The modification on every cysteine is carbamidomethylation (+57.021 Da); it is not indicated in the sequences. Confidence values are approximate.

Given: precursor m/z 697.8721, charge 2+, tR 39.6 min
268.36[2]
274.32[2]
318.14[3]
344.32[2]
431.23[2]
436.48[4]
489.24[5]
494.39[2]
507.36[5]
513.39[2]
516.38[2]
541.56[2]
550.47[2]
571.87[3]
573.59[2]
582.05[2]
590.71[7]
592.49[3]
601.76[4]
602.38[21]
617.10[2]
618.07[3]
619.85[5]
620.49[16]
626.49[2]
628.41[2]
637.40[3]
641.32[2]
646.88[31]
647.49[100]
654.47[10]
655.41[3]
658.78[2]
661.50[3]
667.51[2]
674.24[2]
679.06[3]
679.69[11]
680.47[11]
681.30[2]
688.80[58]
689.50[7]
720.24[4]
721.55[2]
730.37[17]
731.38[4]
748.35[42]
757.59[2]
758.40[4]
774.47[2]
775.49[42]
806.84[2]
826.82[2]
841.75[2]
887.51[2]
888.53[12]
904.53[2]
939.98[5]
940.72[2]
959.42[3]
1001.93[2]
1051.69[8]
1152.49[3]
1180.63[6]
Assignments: 436.48 y4 | 550.47 y5 | 647.49 y6 | 775.49 y7 | 888.53 y8 | 1051.69 y9 | 1180.63 y10 | 344.32 b3 | 507.36 b4 | 620.49 b5 | 748.35 b6 | 959.42 b8 | 757.59 y7-H2O | 758.40 y7-NH3 | 489.24 b4-H2O | 602.38 b5-H2O | 730.37 b6-H2O | 592.49 a5 | 688.80 precursor-H2O^2
Matches:
1) TIEYLQPNPASR(+6.02) (firm)
Mods: a heavy SILAC label on R12
Elemental formula: C55[13C]6H97N17O20
Error: -0.0 ppm
Bonds covered: 7 of 11
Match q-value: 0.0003
Observed mass: 1393.730 Da
Order taken from the database: T1-I2, P9-R12

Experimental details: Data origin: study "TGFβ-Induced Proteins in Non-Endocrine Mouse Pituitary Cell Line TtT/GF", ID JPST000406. Species: Mus musculus. Sample details: strain: TtT/GF; material: cultured cells; silac mix: vehicle (light) and TGFβ (heavy); fraction: fraction 10. Digested with trypsin. Spectra from LTQ Orbitrap. Expect fragment mass errors of up to 0.5 m/z.